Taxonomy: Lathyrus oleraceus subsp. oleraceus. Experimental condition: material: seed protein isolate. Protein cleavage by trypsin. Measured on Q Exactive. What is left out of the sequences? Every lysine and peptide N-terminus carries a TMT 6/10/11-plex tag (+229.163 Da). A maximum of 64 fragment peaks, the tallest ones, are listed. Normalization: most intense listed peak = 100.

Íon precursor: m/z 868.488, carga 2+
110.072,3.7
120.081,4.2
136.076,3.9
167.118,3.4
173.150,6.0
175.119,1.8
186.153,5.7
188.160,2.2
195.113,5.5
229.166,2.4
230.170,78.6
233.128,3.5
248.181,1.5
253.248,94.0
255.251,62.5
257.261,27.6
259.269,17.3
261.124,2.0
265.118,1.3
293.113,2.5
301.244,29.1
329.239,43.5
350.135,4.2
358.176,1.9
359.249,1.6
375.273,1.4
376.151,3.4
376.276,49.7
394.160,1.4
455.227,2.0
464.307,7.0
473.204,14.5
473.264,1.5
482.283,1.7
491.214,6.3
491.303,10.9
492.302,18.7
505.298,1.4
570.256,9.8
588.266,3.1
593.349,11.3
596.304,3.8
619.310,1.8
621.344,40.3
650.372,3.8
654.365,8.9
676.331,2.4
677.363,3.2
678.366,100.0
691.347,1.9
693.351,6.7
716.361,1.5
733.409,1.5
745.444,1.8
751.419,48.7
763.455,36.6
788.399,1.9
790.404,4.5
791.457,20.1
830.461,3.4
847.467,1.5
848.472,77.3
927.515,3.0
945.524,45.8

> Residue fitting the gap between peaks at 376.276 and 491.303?
The peaks are 115.027 apart, matching aspartate (D) with residue mass 115.027.

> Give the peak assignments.
y(1)+ +K (376.276), y(2)+ +D (491.303), y(3)+ +Y (654.365), y(4)+ +P (751.419), y(5)+ +P (848.472), y(6)+ +P (945.524), y(6)++ (473.264), b(1)+ +V (329.239), b(2)+ +Y (492.302), b(3)+ +E (621.344), b(4)+ +G (678.366), b(5)+ +I (791.457), y(1)-NH3+ (359.249), y(4)-H2O+ (733.409), y(5)-H2O+ (830.461), y(6)-H2O+ (927.515), a(1)+ (301.244), a(2)+ (464.307), a(3)+ (593.349), a(4)+ (650.372), a(5)+ (763.455), internal-PP-CO (167.118), internal-PP (195.113), internal-PY-CO (233.128), internal-PY (261.124), internal-YE-CO (265.118), internal-YE (293.113), internal-YEG (350.135), internal-PPY (358.176), internal-PYD (376.151), internal-PPPY (455.227), internal-PPYD (473.204), internal-PPPYD (570.256), immonium Y (136.076), whole tag (230.170)

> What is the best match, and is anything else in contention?
VYEGIPPPYDK (confidence 0.99)

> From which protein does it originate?
60S ribosomal protein L13a-4 (KIW84_021002, A0A9D4Y6M9, Pisum sativum), residues 109 to 119; it is shared, with other genes numbering 2.

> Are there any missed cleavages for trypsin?
Missed cleavages: none.

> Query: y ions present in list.
y1, y2, y3, y4, y5 and y6.

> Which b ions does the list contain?
b1, b2, b3, b4 and b5.